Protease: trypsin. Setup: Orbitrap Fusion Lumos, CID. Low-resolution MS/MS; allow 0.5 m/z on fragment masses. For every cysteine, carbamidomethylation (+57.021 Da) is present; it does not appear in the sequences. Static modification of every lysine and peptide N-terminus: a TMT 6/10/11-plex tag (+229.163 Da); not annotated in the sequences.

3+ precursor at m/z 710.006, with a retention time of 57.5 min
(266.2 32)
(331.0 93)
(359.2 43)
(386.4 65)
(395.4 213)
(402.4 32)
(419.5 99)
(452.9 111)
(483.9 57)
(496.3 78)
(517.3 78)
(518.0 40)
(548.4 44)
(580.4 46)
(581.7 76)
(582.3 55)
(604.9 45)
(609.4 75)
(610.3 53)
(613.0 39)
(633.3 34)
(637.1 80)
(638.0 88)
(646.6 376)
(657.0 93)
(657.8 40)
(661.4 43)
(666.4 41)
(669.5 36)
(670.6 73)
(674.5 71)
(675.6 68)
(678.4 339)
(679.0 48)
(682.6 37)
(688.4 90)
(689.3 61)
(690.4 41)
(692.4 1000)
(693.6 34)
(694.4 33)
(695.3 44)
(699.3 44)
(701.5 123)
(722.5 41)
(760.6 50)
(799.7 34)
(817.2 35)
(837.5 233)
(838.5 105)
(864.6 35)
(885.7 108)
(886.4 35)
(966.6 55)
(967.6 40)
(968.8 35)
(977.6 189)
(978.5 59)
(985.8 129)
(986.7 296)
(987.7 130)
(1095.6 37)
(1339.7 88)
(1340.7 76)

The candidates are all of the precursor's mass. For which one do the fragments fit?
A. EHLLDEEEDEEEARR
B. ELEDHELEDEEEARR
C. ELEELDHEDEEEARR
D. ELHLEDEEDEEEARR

Best fit: A

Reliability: confident, 99%
Ion assignments:
- y4(2+), 266.2
- y5(2+), 331.0
- b1, 359.2
- y6(2+), 395.4
- y3, 402.4
- b5(2+), 419.5
- y7(2+), 452.9
- b6(2+), 483.9
- b2, 496.3
- y8(2+), 517.3
- b7(2+), 548.4
- y9(2+), 581.7
- b3, 609.4
- b8(2+), 613.0
- y10(2+), 646.6
- b9(2+), 670.6
- b4, 722.5
- b5, 837.5
- b5 13C, 838.5
- y14(2+), 885.7
- y7-18, 886.4
- b6, 966.6
- b6 13C, 967.6
- b14(2+), 977.6
- b7, 1095.6
- b9, 1339.7
- b9 13C, 1340.7